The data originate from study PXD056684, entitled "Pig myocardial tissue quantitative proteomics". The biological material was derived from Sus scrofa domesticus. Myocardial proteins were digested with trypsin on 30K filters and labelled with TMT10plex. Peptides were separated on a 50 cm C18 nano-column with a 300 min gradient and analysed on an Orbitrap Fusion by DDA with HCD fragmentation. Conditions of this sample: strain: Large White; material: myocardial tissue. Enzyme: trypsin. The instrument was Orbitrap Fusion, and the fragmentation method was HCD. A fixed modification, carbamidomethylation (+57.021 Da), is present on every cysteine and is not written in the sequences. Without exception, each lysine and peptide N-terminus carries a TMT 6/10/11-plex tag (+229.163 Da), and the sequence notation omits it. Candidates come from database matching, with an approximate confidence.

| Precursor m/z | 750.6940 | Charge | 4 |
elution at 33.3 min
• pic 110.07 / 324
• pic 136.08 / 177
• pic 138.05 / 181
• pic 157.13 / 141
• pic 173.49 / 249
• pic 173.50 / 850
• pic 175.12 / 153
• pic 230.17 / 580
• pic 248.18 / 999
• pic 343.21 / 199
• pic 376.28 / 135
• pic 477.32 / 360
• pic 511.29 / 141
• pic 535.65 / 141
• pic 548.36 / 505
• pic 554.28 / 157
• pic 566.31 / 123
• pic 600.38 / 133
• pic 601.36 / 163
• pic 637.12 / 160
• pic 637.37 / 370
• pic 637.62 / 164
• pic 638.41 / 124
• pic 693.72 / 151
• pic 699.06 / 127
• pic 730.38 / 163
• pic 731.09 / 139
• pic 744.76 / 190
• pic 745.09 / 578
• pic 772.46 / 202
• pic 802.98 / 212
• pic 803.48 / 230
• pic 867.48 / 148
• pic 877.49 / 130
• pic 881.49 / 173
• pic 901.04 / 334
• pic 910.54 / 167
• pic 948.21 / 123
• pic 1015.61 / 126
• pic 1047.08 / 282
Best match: KKGHHEAELTPLAQSHATK (90%)
Formula: C122[13C]16H227N33[15N]4O36
Monoisotopic mass: 2998.7488 Da
Error: -0.6 ppm
Share of listed intensity explained: 33%
Bonds covered: 7 of 18
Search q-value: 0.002
Stretches of unproven order: K1-H5, E6-E8, L9-Q14
Peak identities:
• pic 110.07 / 324 "imm(H)"
• pic 136.08 / 177 "unknown"
• pic 138.05 / 181 "unknown"
• pic 157.13 / 141 "unknown"
• pic 173.49 / 249 "unknown"
• pic 173.50 / 850 "unknown"
• pic 175.12 / 153 "unknown"
• pic 230.17 / 580 "intact tag"
• pic 248.18 / 999 "unknown"
• pic 343.21 / 199 "y4^2"
• pic 376.28 / 135 "y1"
• pic 477.32 / 360 "y2"
• pic 511.29 / 141 "unknown"
• pic 535.65 / 141 "b8^3"
• pic 548.36 / 505 "y3"
• pic 554.28 / 157 "unknown"
• pic 566.31 / 123 "unknown"
• pic 600.38 / 133 "unknown"
• pic 601.36 / 163 "unknown"
• pic 637.12 / 160 "unknown"
• pic 637.37 / 370 "unknown"
• pic 637.62 / 164 "unknown"
• pic 638.41 / 124 "b5^2"
• pic 693.72 / 151 "unknown"
• pic 699.06 / 127 "unknown"
• pic 730.38 / 163 "unknown"
• pic 731.09 / 139 "unknown"
• pic 744.76 / 190 "unknown"
• pic 745.09 / 578 "unknown"
• pic 772.46 / 202 "y5"
• pic 802.98 / 212 "b8^2"
• pic 803.48 / 230 "b8^2 isotope"
• pic 867.48 / 148 "unknown"
• pic 877.49 / 130 "unknown"
• pic 881.49 / 173 "unknown"
• pic 901.04 / 334 "b10-H2O^2"
• pic 910.54 / 167 "unknown"
• pic 948.21 / 123 "unknown"
• pic 1015.61 / 126 "unknown"
• pic 1047.08 / 282 "unknown"